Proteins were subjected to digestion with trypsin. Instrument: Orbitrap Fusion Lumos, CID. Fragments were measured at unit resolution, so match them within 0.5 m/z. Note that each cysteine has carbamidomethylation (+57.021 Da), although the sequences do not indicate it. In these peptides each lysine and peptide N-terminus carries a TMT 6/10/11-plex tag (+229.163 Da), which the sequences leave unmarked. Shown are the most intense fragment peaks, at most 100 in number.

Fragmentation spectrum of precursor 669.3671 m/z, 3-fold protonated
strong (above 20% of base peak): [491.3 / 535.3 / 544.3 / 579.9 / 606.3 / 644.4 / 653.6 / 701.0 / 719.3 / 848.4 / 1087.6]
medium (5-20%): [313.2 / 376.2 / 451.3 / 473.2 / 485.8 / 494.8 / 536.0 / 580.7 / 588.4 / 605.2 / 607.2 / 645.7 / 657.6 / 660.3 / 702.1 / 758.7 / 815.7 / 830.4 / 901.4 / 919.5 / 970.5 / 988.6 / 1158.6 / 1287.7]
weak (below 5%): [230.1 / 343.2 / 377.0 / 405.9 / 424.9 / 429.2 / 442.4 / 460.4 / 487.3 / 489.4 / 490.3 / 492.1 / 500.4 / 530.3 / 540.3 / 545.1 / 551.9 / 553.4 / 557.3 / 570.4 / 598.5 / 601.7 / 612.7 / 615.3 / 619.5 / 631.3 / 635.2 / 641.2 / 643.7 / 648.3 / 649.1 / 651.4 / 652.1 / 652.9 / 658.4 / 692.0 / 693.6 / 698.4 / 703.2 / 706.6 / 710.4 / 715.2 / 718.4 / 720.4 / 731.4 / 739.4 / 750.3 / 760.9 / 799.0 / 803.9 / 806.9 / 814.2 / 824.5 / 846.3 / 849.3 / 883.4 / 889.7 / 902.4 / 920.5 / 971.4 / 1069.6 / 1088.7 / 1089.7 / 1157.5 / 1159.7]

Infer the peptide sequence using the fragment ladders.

Precursor (3+) at m/z 669.3671: neutral mass 2005.079 Da.

y series from the C-terminal end, starting value H2O + H+ (19.018):
y1 376.2: +357.2 = K(+229.16)
y2 491.3: +115.1 = D
y3 606.3: +115.0 = D
y4 719.3: +113.0 = L/I
y5 848.4: +129.1 = E
y6 919.5: +71.1 = A
MH+ - last y ion: 1086.6 = a gap of unknown composition

b series read N-terminus first; origin at a proton (1.007):
b1 343.2: +342.2 = L/I with the terminal +229.16
b3 557.3: +214.1 = possibly D + V, or L/I + T
b5 830.4: +273.1 = possibly C(+57.02) + L/I, or S + W
b6 901.4: +71.0 = A
b7 988.6: +87.2 = S
b8 1087.6: +99.0 = V
b9 1158.6: +71.0 = A
b10 1287.7: +129.1 = E

Partial sequence: L[214.1][273.1]ASVAELDDK. Mass does not tell L from I, so L stands for either.

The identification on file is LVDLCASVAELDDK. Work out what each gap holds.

Gap 214.1 -> VD (214.095)
Gap 273.1 -> LC(cam) (273.115)
The whole peptide comes to 2005.081 Da, against 2005.079 measured.

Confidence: 99%
Peak labels: 644.4: b10^2+, 701.0: b11^2+, 606.3: y3, 579.9: b9^2+, 535.3: b8-H2O^2+, 544.3: b8^2+, 1087.6: b8, 719.3: y4, 491.3: y2, 848.4: y5, 919.5: y6, 376.2: y1, 588.4: y3-H2O, 485.8: b7-H2O^2+, 901.4: b6, 815.7: b13^2+, 451.3: b6^2+ or y6-H2O^2+, 830.4: b5, 988.6: b7, 758.7: b12^2+, 607.2: y3 13C, 1158.6: b9, 970.5: b7-H2O, 494.8: b7^2+, 1287.7: b10, 1088.7: b8 13C, 849.3: y5 13C, 971.4: b7-H2O 13C, 492.1: y2 13C, 343.2: b1, 557.3: b3, 720.4: y4 13C, 1159.7: b9 13C, 920.5: y6 13C, 1069.6: b8-H2O